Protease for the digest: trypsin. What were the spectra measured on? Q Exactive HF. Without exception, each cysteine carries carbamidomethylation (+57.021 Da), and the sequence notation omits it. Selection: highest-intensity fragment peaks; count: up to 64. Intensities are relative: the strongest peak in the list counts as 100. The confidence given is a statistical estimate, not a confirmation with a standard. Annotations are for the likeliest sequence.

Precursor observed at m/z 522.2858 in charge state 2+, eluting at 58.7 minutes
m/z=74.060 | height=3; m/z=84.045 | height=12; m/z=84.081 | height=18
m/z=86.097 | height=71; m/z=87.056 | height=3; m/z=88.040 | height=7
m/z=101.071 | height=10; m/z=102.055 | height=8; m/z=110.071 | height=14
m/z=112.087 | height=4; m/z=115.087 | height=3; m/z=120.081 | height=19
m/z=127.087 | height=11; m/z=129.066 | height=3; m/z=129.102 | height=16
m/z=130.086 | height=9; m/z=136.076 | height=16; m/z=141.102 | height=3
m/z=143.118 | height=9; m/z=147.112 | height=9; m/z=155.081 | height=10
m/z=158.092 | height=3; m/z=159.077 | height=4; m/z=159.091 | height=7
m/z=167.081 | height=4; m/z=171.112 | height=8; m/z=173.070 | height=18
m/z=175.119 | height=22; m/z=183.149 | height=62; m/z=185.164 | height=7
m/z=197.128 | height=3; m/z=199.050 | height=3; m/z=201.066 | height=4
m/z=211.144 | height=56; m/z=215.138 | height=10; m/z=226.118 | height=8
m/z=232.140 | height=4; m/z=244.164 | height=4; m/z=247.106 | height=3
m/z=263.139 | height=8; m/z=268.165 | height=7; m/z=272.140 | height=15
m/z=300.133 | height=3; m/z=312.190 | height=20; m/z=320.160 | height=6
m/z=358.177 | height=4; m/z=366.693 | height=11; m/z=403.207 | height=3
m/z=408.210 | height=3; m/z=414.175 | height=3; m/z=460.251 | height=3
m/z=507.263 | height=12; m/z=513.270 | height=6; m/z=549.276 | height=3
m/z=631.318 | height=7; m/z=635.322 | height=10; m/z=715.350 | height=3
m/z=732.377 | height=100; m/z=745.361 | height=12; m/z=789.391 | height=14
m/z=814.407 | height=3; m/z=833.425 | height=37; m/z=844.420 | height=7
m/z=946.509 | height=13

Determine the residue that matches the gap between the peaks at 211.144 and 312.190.
A residue mass of 101.048, that of threonine (T), matches the observed gap of 101.046.

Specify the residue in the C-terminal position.
It is arginine (R).

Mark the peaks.
- Imm-T, 74.06
- Imm-Q-NH3, 84.05
- Imm-L/I, 86.10
- Imm-Q, 101.07
- Imm-R-NH3, 112.09
- Imm-F, 120.08
- y1-NH3, 158.09
- y1, 175.12
- a2, 183.15
- int LT-H2O, 197.13
- b2, 211.14
- int LT, 215.14
- int PQ, 226.12
- y2, 232.14
- b3, 312.19
- y6-NH3(2+), 358.18
- y6(2+), 366.69
- y7-H2O(2+), 408.21
- y4, 507.26
- y5, 635.32
- y6-NH3, 715.35
- y6, 732.38
- y7, 833.43
- y8, 946.51

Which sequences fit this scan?
#1 PLTPQFQGR (confidence 99%)

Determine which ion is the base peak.
m/z 732.377 corresponds to y6, i.e. the last 6 residues (PQFQGR), charge 1+.